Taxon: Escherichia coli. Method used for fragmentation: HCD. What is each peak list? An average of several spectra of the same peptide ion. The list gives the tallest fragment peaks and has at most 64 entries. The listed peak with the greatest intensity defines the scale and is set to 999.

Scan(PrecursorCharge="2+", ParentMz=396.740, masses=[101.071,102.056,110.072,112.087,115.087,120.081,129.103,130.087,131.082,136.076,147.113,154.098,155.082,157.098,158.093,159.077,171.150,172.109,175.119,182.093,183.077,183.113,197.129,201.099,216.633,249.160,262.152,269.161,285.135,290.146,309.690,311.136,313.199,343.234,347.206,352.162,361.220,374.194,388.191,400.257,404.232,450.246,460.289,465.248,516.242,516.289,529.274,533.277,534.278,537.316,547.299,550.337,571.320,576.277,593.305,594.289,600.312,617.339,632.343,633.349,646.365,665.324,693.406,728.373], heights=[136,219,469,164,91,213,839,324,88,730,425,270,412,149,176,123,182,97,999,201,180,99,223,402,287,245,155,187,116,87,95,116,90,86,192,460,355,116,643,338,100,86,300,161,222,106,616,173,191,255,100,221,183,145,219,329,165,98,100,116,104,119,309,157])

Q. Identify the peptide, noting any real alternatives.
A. VGVHGPVK [99%]

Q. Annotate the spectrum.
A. a2 129.103; immonium H 110.072; y1 147.113; y4 400.257; y1-NH3 130.087; y7 693.406; y5 537.316; y7++ 347.206; y5++ 269.161; b2 157.098; b7 646.365; b6 547.299; b5 450.246; y3 343.234

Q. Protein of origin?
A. Uncharacterized protein YkgG (ykgG, P77433), residues 215 to 222.

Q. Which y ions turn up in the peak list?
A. y1, y3, y4, y5 and y7.